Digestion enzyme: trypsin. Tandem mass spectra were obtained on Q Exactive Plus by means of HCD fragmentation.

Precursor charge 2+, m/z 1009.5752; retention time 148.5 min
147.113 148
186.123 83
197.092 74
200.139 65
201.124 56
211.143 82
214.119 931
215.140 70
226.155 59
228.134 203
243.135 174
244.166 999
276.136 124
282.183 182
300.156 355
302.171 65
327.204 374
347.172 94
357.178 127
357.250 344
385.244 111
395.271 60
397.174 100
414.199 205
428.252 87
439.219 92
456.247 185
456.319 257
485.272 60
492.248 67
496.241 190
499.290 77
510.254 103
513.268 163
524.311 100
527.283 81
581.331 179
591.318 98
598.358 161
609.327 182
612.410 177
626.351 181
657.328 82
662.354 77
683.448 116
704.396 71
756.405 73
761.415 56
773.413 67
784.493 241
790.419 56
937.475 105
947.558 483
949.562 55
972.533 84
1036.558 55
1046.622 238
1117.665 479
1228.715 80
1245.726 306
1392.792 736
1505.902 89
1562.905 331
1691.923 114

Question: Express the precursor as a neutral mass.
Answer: Applying (m/z − 1.00728) × 2 yields 2017.136 Da.

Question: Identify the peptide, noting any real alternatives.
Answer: VNLEGIFQAVYTAGVVLPK
How sure: near certain, 99%

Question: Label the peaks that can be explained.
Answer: 147.113 -> y1, 244.166 -> y2, 357.250 -> y3, 456.319 -> y4, 612.410 -> y6, 683.448 -> y7, 784.493 -> y8, 947.558 -> y9, 1046.622 -> y10, 1117.665 -> y11, 1245.726 -> y12, 1392.792 -> y13, 1562.905 -> y15, 214.119 -> b2, 327.204 -> b3, 456.247 -> b4, 513.268 -> b5, 626.351 -> b6, 226.155 -> y2-H2O, 197.092 -> b2-NH3, 439.219 -> b4-NH3, 496.241 -> b5-NH3, 609.327 -> b6-NH3, 186.123 -> a2, 428.252 -> a4, 485.272 -> a5, 598.358 -> a6, 200.139 -> NL-CO internal, 211.143 -> LP internal, 215.140 -> LE-CO internal, 228.134 -> NL internal, 243.135 -> LE internal, 276.136 -> FQ internal, 300.156 -> LEG internal, 347.172 -> FQA internal, 357.178 -> NLE internal, 414.199 -> NLEG internal